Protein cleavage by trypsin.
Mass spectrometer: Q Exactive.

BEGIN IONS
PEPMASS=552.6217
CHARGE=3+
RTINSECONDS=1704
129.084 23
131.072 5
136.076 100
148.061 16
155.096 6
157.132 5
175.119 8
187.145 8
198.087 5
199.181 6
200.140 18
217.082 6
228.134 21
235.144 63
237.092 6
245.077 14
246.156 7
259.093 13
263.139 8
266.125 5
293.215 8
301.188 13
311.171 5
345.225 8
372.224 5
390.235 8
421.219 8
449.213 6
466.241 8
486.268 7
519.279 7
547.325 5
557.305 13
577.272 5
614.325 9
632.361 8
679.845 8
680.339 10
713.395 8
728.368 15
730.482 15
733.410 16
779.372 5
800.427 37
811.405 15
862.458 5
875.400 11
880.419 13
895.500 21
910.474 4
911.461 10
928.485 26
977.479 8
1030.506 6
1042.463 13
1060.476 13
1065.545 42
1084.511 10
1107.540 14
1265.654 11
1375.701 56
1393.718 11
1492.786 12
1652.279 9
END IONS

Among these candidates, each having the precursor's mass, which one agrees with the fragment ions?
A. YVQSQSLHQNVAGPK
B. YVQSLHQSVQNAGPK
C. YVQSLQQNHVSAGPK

B
Matched fragment ions of the b and y series: 7 for A, 13 for B and 7 for C.

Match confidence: high, 99%
Labelled peaks:
m/z 301.19: y3
m/z 372.22: y4
m/z 486.27: y5
m/z 614.33: y6
m/z 713.40: y7
m/z 800.43: y8
m/z 928.49: y9
m/z 1065.55: y10
m/z 1265.65: y12
m/z 1393.72: y13
m/z 1492.79: y14
m/z 263.14: b2
m/z 728.37: b6
m/z 910.47: y9-H2O
m/z 911.46: y9-NH3
m/z 1375.70: y13-H2O
m/z 235.14: a2
m/z 200.14: VQ-CO internal
m/z 228.13: VQ internal
m/z 266.13: HQ internal
m/z 466.24: QSLH internal
m/z 136.08: imm Y